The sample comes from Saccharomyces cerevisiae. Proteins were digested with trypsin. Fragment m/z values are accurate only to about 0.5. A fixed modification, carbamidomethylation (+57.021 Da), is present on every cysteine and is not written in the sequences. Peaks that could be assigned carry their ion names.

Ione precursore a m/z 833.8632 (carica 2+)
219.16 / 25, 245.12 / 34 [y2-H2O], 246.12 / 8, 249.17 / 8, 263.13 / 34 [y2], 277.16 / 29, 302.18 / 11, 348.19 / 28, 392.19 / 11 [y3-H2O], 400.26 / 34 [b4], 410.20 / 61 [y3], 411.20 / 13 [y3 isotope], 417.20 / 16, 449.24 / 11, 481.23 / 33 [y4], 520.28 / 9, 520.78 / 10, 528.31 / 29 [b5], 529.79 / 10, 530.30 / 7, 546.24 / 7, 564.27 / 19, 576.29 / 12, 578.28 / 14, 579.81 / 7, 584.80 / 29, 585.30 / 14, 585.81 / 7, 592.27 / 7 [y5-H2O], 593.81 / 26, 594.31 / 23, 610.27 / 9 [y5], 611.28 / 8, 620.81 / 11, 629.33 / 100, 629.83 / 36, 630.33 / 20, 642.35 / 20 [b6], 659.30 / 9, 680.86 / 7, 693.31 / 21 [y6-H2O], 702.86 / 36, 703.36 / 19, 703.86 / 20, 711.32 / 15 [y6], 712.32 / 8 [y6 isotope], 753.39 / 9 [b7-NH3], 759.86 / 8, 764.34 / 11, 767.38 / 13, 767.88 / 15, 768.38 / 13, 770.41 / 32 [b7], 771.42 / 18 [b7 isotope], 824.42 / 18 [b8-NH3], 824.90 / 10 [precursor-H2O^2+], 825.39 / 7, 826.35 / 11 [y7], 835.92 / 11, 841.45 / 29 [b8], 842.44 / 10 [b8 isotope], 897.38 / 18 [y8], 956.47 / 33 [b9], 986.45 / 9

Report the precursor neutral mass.
Computed: 1665.712 Da. Method: (m/z − 1.00728) × 2.

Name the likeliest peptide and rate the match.
#1 SALQQNQADTEAFED, 99%

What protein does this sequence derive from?
Ypt/Rab-type GTPase YPT7 (YPT7, P32939), residues 175 to 189.

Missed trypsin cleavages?
Zero.